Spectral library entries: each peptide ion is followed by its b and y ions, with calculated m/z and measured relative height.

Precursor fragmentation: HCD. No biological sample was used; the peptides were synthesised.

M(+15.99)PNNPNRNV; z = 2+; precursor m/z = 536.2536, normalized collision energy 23
118.086  4 = y1+
232.129  16 = y2+
245.095  31 = b2+
300.167  13 = y5++
359.138  10 = b3+
414.210  9 = y7++
420.693  17 = b7++
462.736  20 = y8++
473.181  33 = b4+
477.714  38 = b8++
502.273  6 = y4+
599.326  100 = y5+
713.369  42 = y6+
827.412  38 = y7+
840.378  9 = b7+
924.465  17 = y8+

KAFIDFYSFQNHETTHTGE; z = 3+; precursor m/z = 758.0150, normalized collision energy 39
148.060  100 = y1+
200.139  73 = b2+
205.082  100 = y2+
306.130  53 = y3+
347.208  87 = b3+
443.188  100 = y4+
460.292  47 = b4+
544.236  27 = y5+
575.319  47 = b5+
645.284  33 = y6+
722.387  33 = b6+
774.326  33 = y7+
814.381  13 = b13++
849.363  13 = y14++
885.451  13 = b7+
911.385  33 = y8+
972.483  13 = b8+
1025.428  27 = y9+
1153.487  13 = y10+
1300.555  13 = y11+
1387.587  13 = y12+

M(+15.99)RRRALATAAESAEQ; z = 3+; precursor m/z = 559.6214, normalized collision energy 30
147.076  26 = y1+
276.119  4 = y2+
522.298  4 = b9++
557.817  10 = b10++
622.338  23 = b11++
665.854  16 = b12++
687.383  14 = b5+
701.373  85 = b13++
765.894  100 = b14++

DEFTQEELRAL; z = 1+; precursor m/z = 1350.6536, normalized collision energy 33
245.077  18 = b2+
359.240  14 = y3+
392.145  17 = b3+
472.324  80 = y4+
493.193  16 = b4+
601.367  36 = y5+
621.251  10 = b5+
730.409  9 = y6+
750.294  21 = b6+
858.468  10 = y7+
879.337  18 = b7+
959.516  9 = y8+
992.421  6 = b8+
1106.584  48 = y9+
1148.522  35 = b9+
1219.559  11 = b10+
1235.627  100 = y10+

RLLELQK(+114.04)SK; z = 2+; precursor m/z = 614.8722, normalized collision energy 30
147.113  39 = y1+
234.145  81 = y2+
270.192  6 = b2+
383.277  17 = b3+
476.283  53 = y3+
498.303  15 = b7++
512.319  50 = b4+
541.819  18 = b8++
604.341  9 = y4+
625.403  39 = b5+
717.425  26 = y5+
753.462  100 = b6+
846.468  9 = y6+
959.552  10 = y7+
995.600  76 = b7+
1072.636  9 = y8+
1082.632  54 = b8+